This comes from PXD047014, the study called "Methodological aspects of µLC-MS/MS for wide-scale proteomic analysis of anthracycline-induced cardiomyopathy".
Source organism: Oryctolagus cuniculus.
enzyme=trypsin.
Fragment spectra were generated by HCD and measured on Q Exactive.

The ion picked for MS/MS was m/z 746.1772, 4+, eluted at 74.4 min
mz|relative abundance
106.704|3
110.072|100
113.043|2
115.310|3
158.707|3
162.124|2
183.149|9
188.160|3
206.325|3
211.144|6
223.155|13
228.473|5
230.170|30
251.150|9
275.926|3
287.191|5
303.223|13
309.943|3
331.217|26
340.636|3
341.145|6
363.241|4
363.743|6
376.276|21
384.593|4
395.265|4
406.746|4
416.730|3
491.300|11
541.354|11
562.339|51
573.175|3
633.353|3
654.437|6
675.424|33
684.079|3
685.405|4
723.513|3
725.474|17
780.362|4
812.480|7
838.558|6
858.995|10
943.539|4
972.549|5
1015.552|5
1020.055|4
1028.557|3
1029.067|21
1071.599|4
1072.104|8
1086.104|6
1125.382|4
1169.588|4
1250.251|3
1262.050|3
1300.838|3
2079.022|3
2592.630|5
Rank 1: [TMT6plex]-TPILAINPIDRPGEPENLHIADK[TMT6plex]
Certainty: 99%
Modifications: a TMT 6/10/11-plex tag on the N-terminus and a TMT 6/10/11-plex tag on K23 | Molecular formula: C128[13C]8H223N33[15N]2O39 | Calculated mass: 2980.6752 Da | Mass error: +1.5 ppm | Matched intensity: 78% | Backbone bonds with an ion: 13 of 22 | Order taken from the database: P2-I3, P8-E14, P15-N17
Identified fragments: [(110.072, "imm. H"), (183.149, "int(PI-CO)"), (211.144, "int(PI)"), (223.155, "int(LH-CO)"), (230.170, "intact tag"), (251.150, "int(LH)"), (303.223, "a1"), (331.217, "b1"), (341.145, "int(PEN)"), (376.276, "y1"), (395.265, "int(PILA)"), (406.746, "y5²⁺"), (491.300, "y2"), (541.354, "b3"), (562.339, "y3"), (633.353, "y9²⁺"), (654.437, "b4"), (675.424, "y4"), (725.474, "b5"), (812.480, "y5"), (838.558, "b6"), (858.995, "b14²⁺"), (1015.552, "y16²⁺"), (1020.055, "b17-H2O²⁺"), (1029.067, "b17²⁺")]